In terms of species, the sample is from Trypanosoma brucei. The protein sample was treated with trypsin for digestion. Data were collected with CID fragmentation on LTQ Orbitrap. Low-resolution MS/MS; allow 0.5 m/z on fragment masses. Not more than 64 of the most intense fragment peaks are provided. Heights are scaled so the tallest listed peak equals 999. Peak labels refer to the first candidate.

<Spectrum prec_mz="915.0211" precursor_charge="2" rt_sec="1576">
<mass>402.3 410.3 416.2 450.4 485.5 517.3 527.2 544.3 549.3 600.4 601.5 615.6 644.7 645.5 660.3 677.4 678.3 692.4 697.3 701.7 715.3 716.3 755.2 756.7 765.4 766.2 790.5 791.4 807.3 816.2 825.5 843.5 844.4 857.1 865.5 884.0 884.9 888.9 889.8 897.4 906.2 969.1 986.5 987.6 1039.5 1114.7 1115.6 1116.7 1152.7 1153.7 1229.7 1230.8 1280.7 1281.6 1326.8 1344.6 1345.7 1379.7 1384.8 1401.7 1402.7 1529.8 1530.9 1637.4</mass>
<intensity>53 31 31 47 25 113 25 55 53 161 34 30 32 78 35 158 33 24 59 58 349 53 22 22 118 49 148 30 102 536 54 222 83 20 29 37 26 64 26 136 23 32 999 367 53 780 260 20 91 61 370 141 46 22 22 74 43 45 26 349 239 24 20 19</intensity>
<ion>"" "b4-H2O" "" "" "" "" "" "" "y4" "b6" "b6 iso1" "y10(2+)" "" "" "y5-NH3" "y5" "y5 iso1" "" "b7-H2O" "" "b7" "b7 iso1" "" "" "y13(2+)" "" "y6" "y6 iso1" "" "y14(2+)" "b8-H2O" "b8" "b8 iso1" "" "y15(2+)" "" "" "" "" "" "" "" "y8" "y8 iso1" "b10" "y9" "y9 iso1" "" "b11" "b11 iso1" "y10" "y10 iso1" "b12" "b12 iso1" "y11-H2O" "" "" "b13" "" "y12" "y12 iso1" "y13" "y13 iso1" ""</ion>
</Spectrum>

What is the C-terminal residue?
Arginine (R)

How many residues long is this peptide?
A total of 16 residues.

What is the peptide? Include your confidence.
VVTKGDDKPVIQVQFR
Est. probability: 99%

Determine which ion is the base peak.
m/z 986.5 = y8; the last 8 residues (PVIQVQFR), charge 1+.

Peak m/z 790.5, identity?
The peak at m/z 790.5 is assigned to y6, which represents the last 6 residues (IQVQFR), charge 1+.